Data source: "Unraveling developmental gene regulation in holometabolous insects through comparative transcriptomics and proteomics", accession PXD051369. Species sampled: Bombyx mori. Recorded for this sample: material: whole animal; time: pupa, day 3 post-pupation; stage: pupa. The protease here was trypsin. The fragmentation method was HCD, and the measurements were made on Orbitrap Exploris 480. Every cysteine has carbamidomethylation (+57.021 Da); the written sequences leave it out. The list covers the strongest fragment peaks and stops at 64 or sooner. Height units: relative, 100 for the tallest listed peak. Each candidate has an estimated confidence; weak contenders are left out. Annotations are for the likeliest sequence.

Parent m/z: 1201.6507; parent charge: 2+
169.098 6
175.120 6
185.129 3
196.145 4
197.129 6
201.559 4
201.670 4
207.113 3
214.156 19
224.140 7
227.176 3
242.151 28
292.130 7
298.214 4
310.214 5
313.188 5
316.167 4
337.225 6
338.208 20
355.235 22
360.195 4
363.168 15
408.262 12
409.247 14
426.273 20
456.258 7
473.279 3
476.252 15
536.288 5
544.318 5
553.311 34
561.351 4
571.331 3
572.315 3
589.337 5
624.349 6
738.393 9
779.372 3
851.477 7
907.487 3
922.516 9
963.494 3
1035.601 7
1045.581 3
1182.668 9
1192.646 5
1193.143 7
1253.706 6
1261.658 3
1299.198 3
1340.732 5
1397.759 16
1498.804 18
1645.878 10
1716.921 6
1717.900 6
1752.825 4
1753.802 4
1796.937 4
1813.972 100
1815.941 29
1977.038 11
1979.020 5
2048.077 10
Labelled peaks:
| m/z | ion |
|---|---|
| 169.098 | internal-PA |
| 175.120 | y1 |
| 185.129 | internal-IA |
| 214.156 | a2 |
| 224.140 | b2-H2O |
| 227.176 | internal-LI |
| 242.151 | b2 |
| 298.214 | internal-LIA |
| 316.167 | internal-PAF |
| 337.225 | b3-H2O |
| 338.208 | b3-NH3 |
| 355.235 | b3 |
| 363.168 | internal-GSAF |
| 408.262 | b4-H2O |
| 409.247 | b4-NH3 |
| 426.273 | b4 |
| 456.258 | y4 |
| 536.288 | y5-NH3 |
| 553.311 | y5 |
| 571.331 | b5-H2O |
| 572.315 | b5-NH3 |
| 589.337 | b5 |
| 624.349 | y6 |
| 738.393 | y7 |
| 851.477 | y8 |
| 907.487 | y18²⁺ |
| 922.516 | y9 |
| 1035.601 | y10 |
| 1182.668 | y11 |
| 1192.646 | precursor-H2O²⁺ |
| 1193.143 | precursor-NH3²⁺ |
| 1253.706 | y12 |
| 1340.732 | y13 |
| 1397.759 | y14 |
| 1498.804 | y15 |
| 1645.878 | y16 |
| 1716.921 | y17 |
| 1796.937 | y18-NH3 |
| 1813.972 | y18 |
| 1977.038 | y19 |
| 2048.077 | y20 |
Top candidate: QLIAYPAFTGSAFLAINAPPPSR
How sure: 99%
Other candidates: none
Modifications: none
Formula: C113H172N28O30
Theoretical neutral mass: 2401.2794 Da
Precursor error: +3.1 ppm
Intensity explained: 79%
Bonds covered: 19 of 22